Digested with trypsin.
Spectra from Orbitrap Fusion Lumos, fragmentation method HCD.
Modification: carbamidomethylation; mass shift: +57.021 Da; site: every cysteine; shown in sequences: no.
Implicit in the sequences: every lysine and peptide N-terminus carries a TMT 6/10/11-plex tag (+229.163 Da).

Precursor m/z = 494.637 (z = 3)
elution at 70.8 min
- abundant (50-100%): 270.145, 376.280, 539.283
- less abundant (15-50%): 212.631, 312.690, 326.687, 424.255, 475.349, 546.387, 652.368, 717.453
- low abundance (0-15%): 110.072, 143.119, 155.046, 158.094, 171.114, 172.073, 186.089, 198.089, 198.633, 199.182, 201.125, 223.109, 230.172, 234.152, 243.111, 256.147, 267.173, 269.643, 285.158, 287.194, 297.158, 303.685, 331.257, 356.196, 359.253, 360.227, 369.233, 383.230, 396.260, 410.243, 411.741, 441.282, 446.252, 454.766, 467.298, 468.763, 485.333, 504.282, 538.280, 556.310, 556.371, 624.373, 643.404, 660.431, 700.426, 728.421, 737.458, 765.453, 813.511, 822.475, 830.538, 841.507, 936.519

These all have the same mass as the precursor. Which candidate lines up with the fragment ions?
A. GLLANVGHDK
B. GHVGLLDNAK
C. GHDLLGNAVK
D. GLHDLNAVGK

Select C (GHDLLGNAVK).

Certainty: almost certain
Marked peaks: b3 = 539.28; b3++ = 270.15; y1 = 376.28; y2 = 475.35; b4 = 652.37; b4++ = 326.69; y5 = 717.45; b2++ = 212.63; y3 = 546.39; b2 = 424.26; tag ion = 230.17; y5-NH3 = 700.43; y4 = 660.43; b6++ = 411.74; int GN = 172.07; b5 = 765.45; b6 = 822.48; int GNA = 243.11; b5++ = 383.23; a2 = 396.26; b7++ = 468.76; y6 = 830.54; a4 = 624.37; b1 = 287.19; int LGN = 285.16; int NA-CO = 158.09; y6-NH3 = 813.51; b8++ = 504.28; a5 = 737.46; y4-NH3 = 643.40; int LG-CO = 143.12; int NA = 186.09; Imm-H = 110.07; b7 = 936.52; int LG = 171.11; y1-NH3 = 359.25; int LGNA = 356.20